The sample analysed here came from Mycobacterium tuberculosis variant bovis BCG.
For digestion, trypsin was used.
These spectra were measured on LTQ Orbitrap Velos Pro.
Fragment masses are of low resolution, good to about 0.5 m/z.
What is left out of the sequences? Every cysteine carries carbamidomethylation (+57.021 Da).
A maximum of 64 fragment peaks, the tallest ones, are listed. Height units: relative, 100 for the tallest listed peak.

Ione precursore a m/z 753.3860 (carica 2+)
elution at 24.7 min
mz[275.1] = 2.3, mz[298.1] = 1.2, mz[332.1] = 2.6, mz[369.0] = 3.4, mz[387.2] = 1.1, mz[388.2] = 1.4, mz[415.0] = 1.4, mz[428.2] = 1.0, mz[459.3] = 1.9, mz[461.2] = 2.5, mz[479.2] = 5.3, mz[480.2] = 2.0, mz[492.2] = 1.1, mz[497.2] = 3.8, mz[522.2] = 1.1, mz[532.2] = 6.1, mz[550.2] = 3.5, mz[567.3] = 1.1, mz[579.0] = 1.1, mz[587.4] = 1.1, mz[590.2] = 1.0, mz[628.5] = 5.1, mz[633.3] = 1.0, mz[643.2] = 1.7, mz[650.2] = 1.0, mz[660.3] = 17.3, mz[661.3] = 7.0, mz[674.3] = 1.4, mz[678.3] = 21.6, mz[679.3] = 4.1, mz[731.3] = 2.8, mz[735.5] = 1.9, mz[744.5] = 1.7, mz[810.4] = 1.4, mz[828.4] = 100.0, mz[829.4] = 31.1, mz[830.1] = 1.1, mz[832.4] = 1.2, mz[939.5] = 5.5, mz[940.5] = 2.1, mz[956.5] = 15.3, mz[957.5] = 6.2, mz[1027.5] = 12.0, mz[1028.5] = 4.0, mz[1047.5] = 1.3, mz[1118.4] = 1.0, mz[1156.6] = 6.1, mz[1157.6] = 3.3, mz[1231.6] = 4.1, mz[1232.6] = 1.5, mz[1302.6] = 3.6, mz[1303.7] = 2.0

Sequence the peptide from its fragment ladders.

Converting the precursor at m/z 753.3860 (2+) to neutral mass gives 1504.757 Da.

y series, reading in from the C-terminus, initial value water plus a proton (19.018):
y? 275.1: +256.1 = perhaps K/Q + K/Q
y? 388.2: +113.1 = L/I
y? 459.3: +71.1 = A
y? 587.4: +128.1 = K/Q
y? 731.3: +143.9 = a gap that fits G + S (order open)
y? 828.4: +97.1 = P
y? 956.5: +128.1 = K/Q
y? 1027.5: +71.0 = A
y? 1156.6: +129.1 = E
Subtract the last y ion from the whole peptide (MH+): 349.2 = a gap that fits W + Y (order open)

Start at 1.007 (a proton) and follow the b series from the N-terminus:
b? 479.2: +478.2 = an unassigned stretch
b? 550.2: +71.0 = A
b? 678.3: +128.1 = K/Q
b? 832.4: +154.1 = a gap that fits G + P (order open)
b? 1047.5: +215.1 = a gap that fits K/Q + S, or N + T (order open)
b? 1231.6: +184.1 = a gap that fits A + L/I, or P + S (order open)
b? 1302.6: +71.0 = A
Remainder from the last b ion to MH+ minus water: 185.2 = a gap that fits A + N, or G + K/Q (order open)

From b 832.4, y 731.3 and the neutral mass: 56.9 = G
From b 832.4, y 587.4 and the neutral mass: 87.0 = S

Sequence with mass gaps: [gap 349.2]EA(K/Q)PGS(K/Q)ALA[gap 185.2]. Leu and Ile weigh the same, so both are written L.

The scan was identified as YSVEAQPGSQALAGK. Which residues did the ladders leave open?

349.2 Da is YSV, whose residues add up to 349.164.
185.2 Da is GK, whose residues add up to 185.116.
The whole peptide comes to 1504.752 Da, against 1504.757 measured.

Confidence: 99%
Identified fragments: {"y3": 275.1, "y4": 388.2, "y5": 459.3, "y6": 587.4, "y8": 731.3, "y9": 828.4, "y10": 956.5, "y11": 1027.5, "y12": 1156.6, "y13++": 628.5, "b4": 479.2, "b5": 550.2, "b6": 678.3, "b8": 832.4, "b10": 1047.5, "b12": 1231.6, "b13": 1302.6, "y10-NH3": 939.5, "b3-H2O": 332.1, "b4-H2O": 461.2, "b5-H2O": 532.2, "b6-H2O": 660.3, "b4 iso1": 480.2, "b6 iso1": 679.3, "y9 iso1": 829.4, "y10-NH3 iso1": 940.5, "y10 iso1": 957.5, "y11 iso1": 1028.5, "y12 iso1": 1157.6, "b12 iso1": 1232.6, "b13 iso1": 1303.7}